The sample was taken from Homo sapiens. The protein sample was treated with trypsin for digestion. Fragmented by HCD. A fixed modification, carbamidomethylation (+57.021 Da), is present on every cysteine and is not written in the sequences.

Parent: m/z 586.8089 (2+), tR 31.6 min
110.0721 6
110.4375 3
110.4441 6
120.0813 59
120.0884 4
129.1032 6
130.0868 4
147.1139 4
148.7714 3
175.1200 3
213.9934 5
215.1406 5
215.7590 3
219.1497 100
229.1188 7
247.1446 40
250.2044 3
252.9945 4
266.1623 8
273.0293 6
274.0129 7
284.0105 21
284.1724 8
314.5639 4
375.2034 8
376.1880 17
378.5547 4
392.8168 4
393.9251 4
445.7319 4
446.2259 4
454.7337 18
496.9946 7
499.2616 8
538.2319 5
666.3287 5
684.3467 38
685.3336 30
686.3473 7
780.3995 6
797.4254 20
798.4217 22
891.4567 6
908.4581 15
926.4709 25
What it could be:
* FVQ[Deamidated]LGQSQHK | 0.98
Mods: deamidation on Q3
Error: +4.0 ppm
Explained intensity: 69%
Source protein: Polyphosphoinositide phosphatase (FIG4, Q92562)
Location: 821-830
Organism: Homo sapiens
Precursor neutral mass: 1171.603 Da
Order not fixed by the main ion series: F1-V2, G5-Q6, S7-Q8
Marked peaks: imm H at 110.0721; imm F at 120.0813; y1-H2O at 129.1032; y1-NH3 at 130.0868; y1 at 147.1139; a2 at 219.1497; internal-VQ[Deamidated] at 229.1188; b2 at 247.1446; y2-H2O at 266.1623; y2 at 284.1724; b3 at 376.1880; y8-H2O 2+ at 454.7337; y4 at 499.2616; y6-H2O at 666.3287; y6 at 684.3467; y7-NH3 at 780.3995; y7 at 797.4254; y8-H2O at 908.4581; y8 at 926.4709